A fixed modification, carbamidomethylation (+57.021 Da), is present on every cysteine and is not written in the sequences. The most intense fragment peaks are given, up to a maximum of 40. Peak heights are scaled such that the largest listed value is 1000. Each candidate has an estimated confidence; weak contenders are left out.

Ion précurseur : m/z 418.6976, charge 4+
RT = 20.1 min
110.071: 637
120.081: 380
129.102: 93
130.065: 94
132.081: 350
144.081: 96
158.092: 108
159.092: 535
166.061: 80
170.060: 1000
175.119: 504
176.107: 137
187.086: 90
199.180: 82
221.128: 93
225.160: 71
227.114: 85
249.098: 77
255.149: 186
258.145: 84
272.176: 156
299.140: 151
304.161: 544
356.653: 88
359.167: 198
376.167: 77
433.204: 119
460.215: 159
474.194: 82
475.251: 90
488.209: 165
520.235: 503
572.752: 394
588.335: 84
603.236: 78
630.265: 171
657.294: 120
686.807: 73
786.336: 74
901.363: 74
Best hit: WIIDSRDEHSEER (99%)
Modifications: none; Formula: C70H106N22O26; Calculated mass: 1670.7649 Da; Matched intensity: 54%; Bond coverage: 10 of 12; Protein match: Succinate dehydrogenase [ubiquinone] iron-sulfur subunit, mitochondrial (O3P69_009280, A0AAW0TAL2); Residues: 236-248; Observed mass: 1670.761 Da; Stretches of unproven order: W1-I2, S5-R6
Matched peaks: 110.071 -> imm(H) | 304.161 -> y2 | 159.092 -> imm(W) | 175.119 -> y1 | 520.235 -> y4 | 572.752 -> y9++ | 359.167 -> int DSR | 630.265 -> y10++ | 488.209 -> int SRDE | 272.176 -> a2 | 657.294 -> y5 | 433.204 -> y3 | 158.092 -> y1-NH3 | 474.194 -> int DSRD | 901.363 -> y7 | 786.336 -> y6 | 686.807 -> y11++

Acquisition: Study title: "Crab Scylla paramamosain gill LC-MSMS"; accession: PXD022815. The sample analysed here came from Scylla paramamosain. Gill proteins extracted with 8 M urea and sonication, cleaned up, separated by SDS-PAGE in five fractions, in-gel trypsin digestion, fractions pooled; C18 nanoLC with 194 min gradient on Orbitrap Fusion Lumos, DDA HCD; MaxQuant LFQ. The digestion used trypsin. Setup: Orbitrap Fusion Lumos, HCD.